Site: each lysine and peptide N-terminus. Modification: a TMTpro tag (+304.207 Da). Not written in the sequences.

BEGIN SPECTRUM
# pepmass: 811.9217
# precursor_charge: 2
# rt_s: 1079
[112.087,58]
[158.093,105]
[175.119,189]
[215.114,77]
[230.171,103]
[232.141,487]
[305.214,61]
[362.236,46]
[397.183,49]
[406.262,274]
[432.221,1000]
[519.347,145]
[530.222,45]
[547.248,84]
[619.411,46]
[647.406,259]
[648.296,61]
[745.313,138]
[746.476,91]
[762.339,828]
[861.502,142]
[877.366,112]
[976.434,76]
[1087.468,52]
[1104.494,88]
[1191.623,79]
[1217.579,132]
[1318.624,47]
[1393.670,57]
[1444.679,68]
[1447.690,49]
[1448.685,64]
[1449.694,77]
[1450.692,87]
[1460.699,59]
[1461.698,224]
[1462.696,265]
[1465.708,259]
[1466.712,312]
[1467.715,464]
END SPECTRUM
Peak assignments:
175.119,y1
232.141,y2
432.221,y4
547.248,y5
648.296,y6
762.339,y7
877.366,y8
976.434,y9
1104.494,y10
1217.579,y11
406.262,b1
519.347,b2
647.406,b3
746.476,b4
861.502,b5
1191.623,b8
158.093,y1-NH3
215.114,y2-NH3
530.222,y5-NH3
745.313,y7-NH3
1087.468,y10-NH3
619.411,a3
112.087,immonium R-NH3
305.214,whole tag
Proposed peptide: TIQVDNTDAEGR, confident
Mods: only the fixed ones | Calculated monoisotopic mass: 1621.8232 Da | Precursor error: +3.5 ppm | Bonds covered: 10 of 11 | Neutral mass: 1621.829 Da | Stretches of unproven order: A9-E10

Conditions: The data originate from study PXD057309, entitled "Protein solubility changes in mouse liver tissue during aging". The sample was obtained from Mus musculus. The sample: run type: fraction series; material: liver; fraction: 15. The sample was digested using trypsin. Acquisition: HCD on Orbitrap Exploris 480.